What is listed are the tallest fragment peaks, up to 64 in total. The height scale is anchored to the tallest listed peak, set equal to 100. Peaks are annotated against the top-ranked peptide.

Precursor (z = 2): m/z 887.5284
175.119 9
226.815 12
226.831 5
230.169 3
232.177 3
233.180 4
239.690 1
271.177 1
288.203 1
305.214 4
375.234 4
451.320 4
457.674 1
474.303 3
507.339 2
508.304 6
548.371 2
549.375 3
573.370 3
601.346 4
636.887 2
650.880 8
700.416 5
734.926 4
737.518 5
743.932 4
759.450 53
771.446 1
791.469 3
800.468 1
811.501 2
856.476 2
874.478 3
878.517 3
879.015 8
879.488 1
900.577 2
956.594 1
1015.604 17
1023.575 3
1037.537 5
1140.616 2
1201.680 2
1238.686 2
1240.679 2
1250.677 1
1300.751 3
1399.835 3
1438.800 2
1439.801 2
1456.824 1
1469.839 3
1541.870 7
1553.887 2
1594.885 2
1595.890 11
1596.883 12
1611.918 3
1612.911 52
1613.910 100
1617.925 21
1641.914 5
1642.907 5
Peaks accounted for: 175.12 y1, 288.20 y2, 375.23 y3, 474.30 y4, 573.37 y5, 759.45 y6, 874.48 y7, 1037.54 y8, 737.52 b1, 900.58 b2, 1015.60 b3, 1201.68 b4, 601.35 b4^2+, 1300.75 b5, 650.88 b5^2+, 700.42 b6^2+, 743.93 b7^2+, 800.47 b8^2+, 271.18 y2-NH3, 1469.84 b7-NH3, 734.93 b7-H2O^2+, 791.47 b8-H2O^2+, 878.52 p-H2O^2+, 879.02 p-NH3^2+, 305.21 whole tag
Top hit: (tmtpro)-K(tmtpro)YDWVVSLR
Certainty: high
Modified residues: a TMTpro tag on the N-terminus and a TMTpro tag on K1
Molecular formula: C71[13C]14H134N16[15N]4O20
Theoretical neutral mass: 1773.0434 Da
Precursor mass error: -0.7 ppm
Order not fixed by the main ion series: none

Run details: Peptides were produced with trypsin as the protease. Instrument | Orbitrap Fusion Lumos.